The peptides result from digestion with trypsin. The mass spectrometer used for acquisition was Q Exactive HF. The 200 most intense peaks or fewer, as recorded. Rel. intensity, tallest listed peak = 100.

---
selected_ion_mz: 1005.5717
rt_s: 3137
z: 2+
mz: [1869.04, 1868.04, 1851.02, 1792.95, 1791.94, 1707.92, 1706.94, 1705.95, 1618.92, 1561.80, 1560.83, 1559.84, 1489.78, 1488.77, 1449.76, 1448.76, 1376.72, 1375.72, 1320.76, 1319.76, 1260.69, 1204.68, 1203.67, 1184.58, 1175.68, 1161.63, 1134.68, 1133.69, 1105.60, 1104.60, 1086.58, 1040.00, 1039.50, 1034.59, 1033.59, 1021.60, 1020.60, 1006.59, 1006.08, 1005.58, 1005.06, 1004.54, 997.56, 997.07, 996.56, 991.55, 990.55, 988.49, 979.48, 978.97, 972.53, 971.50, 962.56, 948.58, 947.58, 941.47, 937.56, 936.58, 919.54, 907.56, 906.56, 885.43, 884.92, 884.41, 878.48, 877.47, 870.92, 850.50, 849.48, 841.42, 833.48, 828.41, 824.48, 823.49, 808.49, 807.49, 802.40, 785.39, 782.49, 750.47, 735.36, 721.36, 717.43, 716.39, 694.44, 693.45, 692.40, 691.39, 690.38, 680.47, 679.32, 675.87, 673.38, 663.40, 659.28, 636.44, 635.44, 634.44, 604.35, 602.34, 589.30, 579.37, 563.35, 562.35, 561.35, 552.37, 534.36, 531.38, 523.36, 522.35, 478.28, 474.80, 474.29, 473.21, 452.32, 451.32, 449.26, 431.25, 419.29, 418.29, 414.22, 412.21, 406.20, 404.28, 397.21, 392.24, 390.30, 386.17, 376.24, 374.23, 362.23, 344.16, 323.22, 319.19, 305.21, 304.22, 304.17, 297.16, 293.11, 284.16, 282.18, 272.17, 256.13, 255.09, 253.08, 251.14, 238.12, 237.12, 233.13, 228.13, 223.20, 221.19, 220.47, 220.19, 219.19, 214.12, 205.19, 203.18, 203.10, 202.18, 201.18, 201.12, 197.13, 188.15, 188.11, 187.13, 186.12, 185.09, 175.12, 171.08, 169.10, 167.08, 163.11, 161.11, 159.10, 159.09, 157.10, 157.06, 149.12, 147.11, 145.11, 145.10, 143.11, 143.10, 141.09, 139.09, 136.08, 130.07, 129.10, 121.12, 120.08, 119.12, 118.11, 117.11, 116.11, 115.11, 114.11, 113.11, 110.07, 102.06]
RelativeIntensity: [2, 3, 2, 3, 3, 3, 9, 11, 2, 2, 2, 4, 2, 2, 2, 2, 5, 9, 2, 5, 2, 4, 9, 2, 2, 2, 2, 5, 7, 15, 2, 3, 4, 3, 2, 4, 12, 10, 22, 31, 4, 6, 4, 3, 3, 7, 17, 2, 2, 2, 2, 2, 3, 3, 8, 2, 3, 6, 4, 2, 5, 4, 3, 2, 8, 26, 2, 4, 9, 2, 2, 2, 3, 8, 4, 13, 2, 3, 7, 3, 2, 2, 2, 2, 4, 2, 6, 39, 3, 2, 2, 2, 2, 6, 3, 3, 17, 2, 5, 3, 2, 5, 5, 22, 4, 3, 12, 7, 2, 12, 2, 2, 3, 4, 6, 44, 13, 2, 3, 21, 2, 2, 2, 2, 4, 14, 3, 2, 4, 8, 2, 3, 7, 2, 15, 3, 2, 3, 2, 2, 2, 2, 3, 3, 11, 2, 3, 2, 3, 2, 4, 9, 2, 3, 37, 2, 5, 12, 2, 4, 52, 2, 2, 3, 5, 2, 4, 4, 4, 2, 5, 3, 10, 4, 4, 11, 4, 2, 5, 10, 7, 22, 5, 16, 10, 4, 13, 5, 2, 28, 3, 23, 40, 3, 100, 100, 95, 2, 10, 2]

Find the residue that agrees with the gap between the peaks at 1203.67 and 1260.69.
The separation is 57.02, consistent with glycine (G) at residue mass 57.02.

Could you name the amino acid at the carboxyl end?
Lysine (K).

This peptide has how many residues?
The peptide is 13 residues long.

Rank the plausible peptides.
[iTRAQ8plex]-SGLEWINVGDLAK[iTRAQ8plex] - secure, 99%

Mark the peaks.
{"102.06": "imm. E", "113.11": "tag reporter", "114.11": "tag reporter", "115.11": "tag reporter", "116.11": "tag reporter", "117.11": "tag reporter", "118.11": "tag reporter", "119.12": "tag reporter", "121.12": "tag reporter", "159.09": "imm. W", "386.17": "internal NVGD", "392.24": "b_1", "414.22": "internal WIN", "431.25": "b_2-H2O", "449.26": "b_2", "451.32": "y_1", "452.32": "y_1 isotope", "522.35": "y_2", "523.36": "y_2 isotope", "534.36": "a_3", "562.35": "b_3", "563.35": "b_3 isotope", "635.44": "y_3", "636.44": "y_3 isotope", "663.40": "a_4", "673.38": "b_4-H2O", "691.39": "b_4", "692.40": "b_4 isotope", "716.39": "y_10-NH3++", "750.47": "y_4", "807.49": "y_5", "808.49": "y_5 isotope", "849.48": "a_5", "877.47": "b_5", "878.48": "b_5 isotope", "906.56": "y_6", "907.56": "y_6 isotope", "962.56": "a_6", "990.55": "b_6", "991.55": "b_6 isotope", "996.56": "precursor-H2O++", "997.07": "precursor-H2O++ isotope", "1020.60": "y_7", "1021.60": "y_7 isotope", "1086.58": "b_7-H2O", "1104.60": "b_7", "1105.60": "b_7 isotope", "1133.69": "y_8", "1175.68": "a_8", "1203.67": "b_8", "1204.68": "b_8 isotope", "1260.69": "b_9", "1319.76": "y_9", "1320.76": "y_9 isotope", "1375.72": "b_10", "1376.72": "b_10 isotope", "1559.84": "b_12", "1560.83": "b_12 isotope", "1618.92": "y_12"}

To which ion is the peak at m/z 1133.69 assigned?
m/z 1133.69 is due to y_8, that is, the last 8 residues (INVGDLAK), charge 1+.